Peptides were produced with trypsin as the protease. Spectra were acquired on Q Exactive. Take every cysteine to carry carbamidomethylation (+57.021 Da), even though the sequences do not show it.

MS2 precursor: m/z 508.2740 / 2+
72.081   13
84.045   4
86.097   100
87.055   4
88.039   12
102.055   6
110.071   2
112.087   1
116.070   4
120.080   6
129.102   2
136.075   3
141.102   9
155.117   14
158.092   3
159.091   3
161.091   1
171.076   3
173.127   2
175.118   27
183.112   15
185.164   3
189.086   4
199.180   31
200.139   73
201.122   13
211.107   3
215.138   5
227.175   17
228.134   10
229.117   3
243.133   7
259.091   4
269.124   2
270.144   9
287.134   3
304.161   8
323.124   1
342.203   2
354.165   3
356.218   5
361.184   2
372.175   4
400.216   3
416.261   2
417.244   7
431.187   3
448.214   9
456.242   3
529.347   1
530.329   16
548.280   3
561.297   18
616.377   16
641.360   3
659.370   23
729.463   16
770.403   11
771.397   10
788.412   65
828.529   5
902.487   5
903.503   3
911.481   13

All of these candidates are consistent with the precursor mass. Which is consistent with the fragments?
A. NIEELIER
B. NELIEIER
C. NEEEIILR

Candidate A. In terms of matched b and y ions, the counts are 7 for A, 4 for B and 1 for C.

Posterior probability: 0.99
Peak labels: 84.045 [imm E-H2O] | 86.097 [imm L/I] | 87.055 [a1] | 102.055 [imm E] | 112.087 [imm R-NH3] | 158.092 [y1-NH3] | 175.118 [y1] | 200.139 [a2] | 211.107 [b2-NH3] | 215.138 [IE-CO internal] | 228.134 [b2] | 243.133 [IE internal] | 259.091 [EE internal] | 287.134 [y2-NH3] | 304.161 [y2] | 354.165 [IEE-H2O internal] | 372.175 [IEE internal] | 400.216 [y3-NH3] | 417.244 [y3] | 530.329 [y4] | 641.360 [y5-H2O] | 659.370 [y5] | 770.403 [y6-H2O] | 788.412 [y6]
Another precursor seems to contribute: LLEVLSGER [z=2] - 227.175 [b2] | 356.218 [b3] | 361.184 [y3] | 448.214 [y4] | 561.297 [y5] | 902.487 [y8]